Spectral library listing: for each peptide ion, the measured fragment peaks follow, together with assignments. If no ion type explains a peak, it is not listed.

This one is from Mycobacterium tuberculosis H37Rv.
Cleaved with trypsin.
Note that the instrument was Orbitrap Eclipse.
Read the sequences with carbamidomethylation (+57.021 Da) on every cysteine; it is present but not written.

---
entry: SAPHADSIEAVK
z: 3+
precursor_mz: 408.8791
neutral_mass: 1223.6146
mz_values: [110.07,129.10,130.09,131.08,141.07,147.11,159.08,246.18,300.15,317.22,428.25,446.26,485.26,832.44]
intensity_values: [46,56,58,82,21,91,52,12,12,100,29,87,28,26]
label: ["H immonium","y(1)-H2O","y(1)-NH3","a(2)","b(2)-H2O","y(1)","b(2)","y(2)","int EAV","y(3)","y(4)-H2O","y(4)","y(9)++","y(8)"]
Confidence in the match: very strong